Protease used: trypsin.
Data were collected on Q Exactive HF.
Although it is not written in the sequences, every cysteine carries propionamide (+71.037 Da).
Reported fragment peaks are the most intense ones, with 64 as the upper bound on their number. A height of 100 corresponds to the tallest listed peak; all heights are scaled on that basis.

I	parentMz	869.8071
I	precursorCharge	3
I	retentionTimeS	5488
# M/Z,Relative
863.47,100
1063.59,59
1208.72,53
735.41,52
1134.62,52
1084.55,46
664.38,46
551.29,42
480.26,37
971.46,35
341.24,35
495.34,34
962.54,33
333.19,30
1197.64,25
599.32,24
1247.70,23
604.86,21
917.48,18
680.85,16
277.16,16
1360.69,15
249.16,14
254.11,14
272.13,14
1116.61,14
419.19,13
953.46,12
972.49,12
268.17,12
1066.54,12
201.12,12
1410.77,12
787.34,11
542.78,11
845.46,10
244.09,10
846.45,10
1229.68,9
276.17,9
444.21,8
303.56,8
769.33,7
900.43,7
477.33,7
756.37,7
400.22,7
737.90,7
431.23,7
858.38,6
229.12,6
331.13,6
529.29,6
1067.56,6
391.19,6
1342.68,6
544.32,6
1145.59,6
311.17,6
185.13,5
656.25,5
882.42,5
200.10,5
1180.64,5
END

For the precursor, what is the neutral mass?
A neutral mass of 2606.399 Da follows from (m/z − 1.00728) × 3.

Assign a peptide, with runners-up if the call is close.
#1 LSQDLDDLAILYLATVQAIAFGTR (prob. 0.99)

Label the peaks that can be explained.
y2+ (276.17) | y3+ (333.19) | y4+ (480.26) | y5+ (551.29) | y6+ (664.38) | y7+ (735.41) | y8+ (863.47) | y9+ (962.54) | y10+ (1063.59) | y11+ (1134.62) | y12+ (1247.70) | y13+ (1410.77) | b2+ (201.12) | b4+ (444.21) | b7+ (787.34) | b8+ (900.43) | b9+ (971.46) | b10+ (1084.55) | b11+ (1197.64) | b12+ (1360.69) | y8-H2O+ (845.46) | y8-NH3+ (846.45) | y11-H2O+ (1116.61) | b3-H2O+ (311.17) | b7-H2O+ (769.33) | b8-H2O+ (882.42) | b9-H2O+ (953.46) | b10-H2O+ (1066.54) | b12-H2O+ (1342.68) | int LA (185.13) | int QA (200.10) | int DL (229.12) | int QD (244.09) | int LY-CO (249.16) | int LY (277.16) | int ATVQ (400.22)

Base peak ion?
m/z 863.47 represents y8+, namely the last 8 residues (QAIAFGTR), charge 1+.